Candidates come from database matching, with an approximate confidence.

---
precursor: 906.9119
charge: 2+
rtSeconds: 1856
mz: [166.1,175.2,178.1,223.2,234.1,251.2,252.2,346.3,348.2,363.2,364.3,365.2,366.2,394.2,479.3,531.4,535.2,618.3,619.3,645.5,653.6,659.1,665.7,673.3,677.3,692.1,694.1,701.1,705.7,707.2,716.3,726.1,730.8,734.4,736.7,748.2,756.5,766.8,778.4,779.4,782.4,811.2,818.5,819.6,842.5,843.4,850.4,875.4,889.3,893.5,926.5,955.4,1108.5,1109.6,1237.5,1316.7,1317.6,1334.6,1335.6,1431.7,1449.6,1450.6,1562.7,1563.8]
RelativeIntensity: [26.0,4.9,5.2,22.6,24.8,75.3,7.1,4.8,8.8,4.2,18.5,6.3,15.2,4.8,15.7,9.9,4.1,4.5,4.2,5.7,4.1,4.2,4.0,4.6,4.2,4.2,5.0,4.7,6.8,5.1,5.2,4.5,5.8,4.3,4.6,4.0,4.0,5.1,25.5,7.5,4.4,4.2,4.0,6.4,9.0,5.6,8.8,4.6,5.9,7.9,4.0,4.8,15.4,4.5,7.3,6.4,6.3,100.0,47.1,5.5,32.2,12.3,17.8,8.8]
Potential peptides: {"IHIDPESQDC(+57.02)SPATSR": 0.99}
Formula: C73H117N23O29S | Calculated monoisotopic mass: 1811.8108 Da | Error: -0.9 ppm | Bonds covered: 12 of 15 | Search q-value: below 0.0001 | Protein match: PDZ and LIM domain protein 4 (Pdlim4, P70271) | Protein's organism: Mus musculus | Order not fixed by the main ion series: S7-Q8, P12-A13, T14-S15
Peak identities: 1334.6 [y12], 251.2 [b2], 1335.6 [y12 isotope], 1449.6 [y13], 778.4 [y7], 223.2 [a2], 364.3 [b3], 1562.7 [y14], 479.3 [b4], 1108.5 [y10], 531.4 [y5], 850.4 [y15^2+], 1563.8 [y14 isotope], 893.5 [y8], 779.4 [y7 isotope], 1237.5 [y11], 1316.7 [y12-H2O], 365.2 [b3 isotope], 1431.7 [y13-H2O], 175.2 [y1], 875.4 [y8-H2O], 618.3 [y6], 1109.6 [y10 isotope], 363.2 [y3]

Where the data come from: Sample origin: Mus musculus. Proteolysis: trypsin. Fragment tolerance: 0.5 m/z.